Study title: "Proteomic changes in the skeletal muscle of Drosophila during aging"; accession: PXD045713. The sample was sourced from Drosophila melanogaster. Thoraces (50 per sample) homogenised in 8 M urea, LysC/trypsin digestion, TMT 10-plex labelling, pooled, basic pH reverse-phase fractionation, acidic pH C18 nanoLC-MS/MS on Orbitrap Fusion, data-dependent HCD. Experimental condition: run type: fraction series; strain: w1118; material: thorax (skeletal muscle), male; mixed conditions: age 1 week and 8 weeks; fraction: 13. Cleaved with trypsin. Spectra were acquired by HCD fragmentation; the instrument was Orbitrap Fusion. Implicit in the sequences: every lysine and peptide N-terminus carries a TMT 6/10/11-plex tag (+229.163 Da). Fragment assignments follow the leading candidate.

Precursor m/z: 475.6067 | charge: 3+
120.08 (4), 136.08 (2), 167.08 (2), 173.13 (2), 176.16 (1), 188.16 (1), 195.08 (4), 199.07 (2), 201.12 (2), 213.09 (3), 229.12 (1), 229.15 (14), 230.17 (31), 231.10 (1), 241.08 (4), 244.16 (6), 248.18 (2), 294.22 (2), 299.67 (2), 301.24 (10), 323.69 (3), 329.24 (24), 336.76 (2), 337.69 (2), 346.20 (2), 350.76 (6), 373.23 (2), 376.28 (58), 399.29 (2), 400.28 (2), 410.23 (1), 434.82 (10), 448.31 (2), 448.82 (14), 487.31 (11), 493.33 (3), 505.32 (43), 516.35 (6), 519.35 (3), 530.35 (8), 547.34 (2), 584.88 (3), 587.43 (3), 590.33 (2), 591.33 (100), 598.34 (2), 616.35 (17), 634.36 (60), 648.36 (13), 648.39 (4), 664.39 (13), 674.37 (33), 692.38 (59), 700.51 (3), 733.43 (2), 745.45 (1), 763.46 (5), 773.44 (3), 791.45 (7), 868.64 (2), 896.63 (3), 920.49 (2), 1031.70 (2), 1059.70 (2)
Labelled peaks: 376.28 y1 +K | 505.32 y2 +E | 634.36 y3 +E | 733.43 y4 +V | 329.24 b1 +V | 591.33 b3 +FD | 692.38 b4 +T | 791.45 b5 +V | 920.49 b6 +E | 487.31 y2-H2O | 244.16 y2-H2O++ | 616.35 y3-H2O | 674.37 b4-H2O | 773.44 b5-H2O | 301.24 a1 | 448.31 a2 | 664.39 a4 | 763.46 a5 | 173.13 internal TV-CO | 201.12 internal TV | 229.12 internal VE | 120.08 immonium F | 230.17 intact tag
Top hit: VFDTVEEK
P(correct): 99%
Modified residues: only the fixed ones
Molecular formula: C59[13C]8H107N11[15N]2O20
Calculated mass: 1423.7964 Da
Precursor mass error: +1.3 ppm
Share of listed intensity explained: 77%
Bonds covered: 6 of 7
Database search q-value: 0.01
Neutral mass: 1423.798 Da
Order not shown by the fragments: F2-D3